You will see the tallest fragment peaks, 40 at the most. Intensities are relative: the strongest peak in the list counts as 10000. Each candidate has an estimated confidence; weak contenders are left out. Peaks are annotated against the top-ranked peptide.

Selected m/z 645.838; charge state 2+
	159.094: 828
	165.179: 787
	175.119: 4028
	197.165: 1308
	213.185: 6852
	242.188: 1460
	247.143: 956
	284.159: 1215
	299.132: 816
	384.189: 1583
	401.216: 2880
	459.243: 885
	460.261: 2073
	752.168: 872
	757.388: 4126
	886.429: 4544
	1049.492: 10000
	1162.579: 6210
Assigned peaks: 175.119 -> y1 | 401.216 -> y3 | 757.388 -> y7 | 886.429 -> y8 | 1049.492 -> y9 | 1162.579 -> y10 | 242.188 -> b2 | 384.189 -> y3-17
Proposed sequence: KLYELGGEPER
Estimated confidence: secure, 99%
Modified residues: none | Elemental formula: C57H91N15O19 | Share of listed intensity explained: 68% | Bonds covered: 6 of 10 | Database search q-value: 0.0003 | From protein: AT-rich interactive domain-containing protein 1A (ARID1A, O14497) | Species: Homo sapiens | Residues the ladder does not order: L5-E8, P9-E10

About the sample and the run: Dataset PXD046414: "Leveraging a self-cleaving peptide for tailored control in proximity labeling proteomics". Organism of origin: Homo sapiens. Peptides were produced with trypsin as the protease. Measurements were performed with Q Exactive HF as the instrument. These are deconvoluted peaks, so an ion of higher charge, the precursor included, can appear at its 1+ m/z.